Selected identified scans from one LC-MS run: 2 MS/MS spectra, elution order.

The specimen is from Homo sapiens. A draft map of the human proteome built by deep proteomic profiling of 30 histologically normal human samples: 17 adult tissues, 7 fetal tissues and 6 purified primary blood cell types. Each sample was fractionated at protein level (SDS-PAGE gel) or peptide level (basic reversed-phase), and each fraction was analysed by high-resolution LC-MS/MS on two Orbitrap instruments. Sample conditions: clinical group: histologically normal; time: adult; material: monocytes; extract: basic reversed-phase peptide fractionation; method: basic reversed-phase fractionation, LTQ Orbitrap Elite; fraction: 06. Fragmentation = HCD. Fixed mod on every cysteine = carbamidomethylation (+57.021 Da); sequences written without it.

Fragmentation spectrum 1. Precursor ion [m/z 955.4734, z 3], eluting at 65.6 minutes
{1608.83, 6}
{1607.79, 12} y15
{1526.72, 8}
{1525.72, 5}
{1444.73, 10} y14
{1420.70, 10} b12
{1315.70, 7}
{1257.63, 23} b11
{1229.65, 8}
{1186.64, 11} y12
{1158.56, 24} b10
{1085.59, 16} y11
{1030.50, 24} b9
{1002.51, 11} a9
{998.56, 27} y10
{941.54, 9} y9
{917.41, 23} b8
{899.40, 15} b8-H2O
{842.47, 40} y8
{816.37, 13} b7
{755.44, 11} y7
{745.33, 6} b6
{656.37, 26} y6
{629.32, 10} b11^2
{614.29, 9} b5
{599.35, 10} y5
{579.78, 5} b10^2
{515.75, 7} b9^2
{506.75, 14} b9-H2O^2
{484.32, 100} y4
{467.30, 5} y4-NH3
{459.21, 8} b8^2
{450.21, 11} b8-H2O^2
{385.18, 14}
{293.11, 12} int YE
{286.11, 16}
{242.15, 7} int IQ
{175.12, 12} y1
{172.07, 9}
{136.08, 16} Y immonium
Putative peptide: [Carbamyl]-RLEGDMATIQVYEETSGVSVGDPVLR
Assignment confidence: very strong, 99%
Also possible: n/a
Explained intensity: 88%

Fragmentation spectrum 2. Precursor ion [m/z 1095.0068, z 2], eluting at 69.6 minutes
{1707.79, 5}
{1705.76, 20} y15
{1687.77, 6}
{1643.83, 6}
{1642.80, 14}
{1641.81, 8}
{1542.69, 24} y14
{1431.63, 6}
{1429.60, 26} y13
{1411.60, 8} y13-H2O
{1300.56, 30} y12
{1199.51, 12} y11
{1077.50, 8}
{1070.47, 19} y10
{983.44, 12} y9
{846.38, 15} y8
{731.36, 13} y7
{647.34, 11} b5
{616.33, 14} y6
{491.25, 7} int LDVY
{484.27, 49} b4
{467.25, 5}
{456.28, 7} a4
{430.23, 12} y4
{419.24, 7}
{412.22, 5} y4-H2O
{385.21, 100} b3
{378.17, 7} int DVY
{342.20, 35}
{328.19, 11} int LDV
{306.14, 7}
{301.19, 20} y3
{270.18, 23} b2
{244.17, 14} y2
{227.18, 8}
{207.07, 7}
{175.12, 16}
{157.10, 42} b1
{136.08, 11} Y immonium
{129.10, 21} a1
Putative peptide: [Carbamyl]-LLDVYLETESHDDSVEGPK
Assignment confidence: strong, 90%
Also possible: n/a
Explained intensity: 79%